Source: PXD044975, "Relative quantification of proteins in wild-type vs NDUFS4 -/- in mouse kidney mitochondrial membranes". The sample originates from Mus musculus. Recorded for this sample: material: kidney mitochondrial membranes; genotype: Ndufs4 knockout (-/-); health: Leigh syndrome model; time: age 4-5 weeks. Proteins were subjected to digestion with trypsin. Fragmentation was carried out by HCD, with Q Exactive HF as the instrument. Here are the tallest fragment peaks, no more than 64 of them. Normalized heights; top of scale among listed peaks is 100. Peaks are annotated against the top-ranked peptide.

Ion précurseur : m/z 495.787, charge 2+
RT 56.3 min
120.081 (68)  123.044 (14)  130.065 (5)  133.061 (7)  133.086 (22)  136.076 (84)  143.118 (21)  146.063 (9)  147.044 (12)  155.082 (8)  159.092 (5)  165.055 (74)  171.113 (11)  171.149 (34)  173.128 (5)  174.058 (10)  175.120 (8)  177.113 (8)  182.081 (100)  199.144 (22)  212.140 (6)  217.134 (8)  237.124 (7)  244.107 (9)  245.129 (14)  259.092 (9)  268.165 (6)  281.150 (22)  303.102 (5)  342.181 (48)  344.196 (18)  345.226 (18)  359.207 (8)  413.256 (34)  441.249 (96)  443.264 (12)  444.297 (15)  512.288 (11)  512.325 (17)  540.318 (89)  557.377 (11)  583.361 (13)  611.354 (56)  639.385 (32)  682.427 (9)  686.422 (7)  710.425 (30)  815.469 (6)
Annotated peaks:
* 182.081 = y1
* 281.150 = y2
* 171.113 = b2
* 268.165 = b3
* 512.288 = b5
* 611.354 = b6
* 710.425 = b7
* 143.118 = a2
* 583.361 = a6
* 682.427 = a7
* 342.181 = int PPF
* 344.196 = int PFV
* 441.249 = int PPFV
* 443.264 = int PFVV
* 540.318 = int PPFVV
* 639.385 = int PPFVVV
* 120.081 = immonium F
* 136.076 = immonium Y
Possible identities:
1. VAPPFVVVY: very strong, 99%
Modified residues: none
Calculated monoisotopic mass: 989.5586 Da
Intensity explained: 63%
Bonds covered: 6 of 8
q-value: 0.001
Protein: Cytochrome b-c1 complex subunit 8 (Uqcrq, Q9CQ69)
Location: 49-57
Measured neutral mass: 989.559 Da
Termini: one end was not made by the enzyme
Residues whose order the peaks leave open: V1-A2, P4-F5